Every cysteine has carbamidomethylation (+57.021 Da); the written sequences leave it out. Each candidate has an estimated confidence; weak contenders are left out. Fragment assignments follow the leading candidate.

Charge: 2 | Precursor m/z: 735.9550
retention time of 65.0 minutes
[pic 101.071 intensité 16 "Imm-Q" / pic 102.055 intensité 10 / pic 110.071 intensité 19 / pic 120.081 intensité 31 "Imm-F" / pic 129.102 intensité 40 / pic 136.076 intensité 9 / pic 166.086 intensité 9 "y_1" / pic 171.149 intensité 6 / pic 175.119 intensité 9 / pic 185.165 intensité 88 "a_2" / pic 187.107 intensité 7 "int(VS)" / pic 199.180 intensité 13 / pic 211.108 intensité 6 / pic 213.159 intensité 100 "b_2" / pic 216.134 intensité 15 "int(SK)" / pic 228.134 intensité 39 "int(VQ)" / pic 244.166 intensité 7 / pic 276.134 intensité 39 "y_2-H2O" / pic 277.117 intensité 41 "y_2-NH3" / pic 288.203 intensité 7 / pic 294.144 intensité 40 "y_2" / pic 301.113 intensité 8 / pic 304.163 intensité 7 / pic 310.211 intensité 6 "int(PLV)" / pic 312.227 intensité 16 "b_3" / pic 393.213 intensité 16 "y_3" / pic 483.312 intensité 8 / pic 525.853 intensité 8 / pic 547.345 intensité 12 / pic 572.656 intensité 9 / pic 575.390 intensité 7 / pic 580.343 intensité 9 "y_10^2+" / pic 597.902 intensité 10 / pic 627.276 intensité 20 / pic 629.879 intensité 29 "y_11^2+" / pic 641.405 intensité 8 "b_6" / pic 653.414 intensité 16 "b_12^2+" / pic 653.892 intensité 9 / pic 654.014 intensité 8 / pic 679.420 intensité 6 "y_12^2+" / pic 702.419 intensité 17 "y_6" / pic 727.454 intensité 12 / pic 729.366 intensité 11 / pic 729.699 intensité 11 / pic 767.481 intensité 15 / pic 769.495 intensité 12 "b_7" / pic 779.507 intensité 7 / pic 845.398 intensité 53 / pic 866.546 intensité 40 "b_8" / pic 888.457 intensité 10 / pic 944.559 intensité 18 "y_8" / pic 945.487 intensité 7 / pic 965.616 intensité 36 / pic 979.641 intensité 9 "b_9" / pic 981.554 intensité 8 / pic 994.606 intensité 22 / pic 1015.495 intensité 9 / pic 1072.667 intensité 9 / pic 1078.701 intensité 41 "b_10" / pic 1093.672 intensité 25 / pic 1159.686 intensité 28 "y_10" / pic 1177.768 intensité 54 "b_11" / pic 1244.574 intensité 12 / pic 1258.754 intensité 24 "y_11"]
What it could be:
1. LVVSKNKPLVVQF, 99%
Molecular formula: C70H119N17O17
Calculated mass: 1469.8970 Da
Intensity explained: 62%
Bond coverage: 11 of 12
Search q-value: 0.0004
Cleavage: one end was not made by the enzyme
Order taken from the database: S4-K5

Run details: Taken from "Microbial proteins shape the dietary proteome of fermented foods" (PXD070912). The sample: material: tempeh; extract: SDS lysate, S-Trap tryptic peptides. The protein sample was treated with trypsin for digestion. Recorded with HCD fragmentation (instrument: Orbitrap Exploris 480).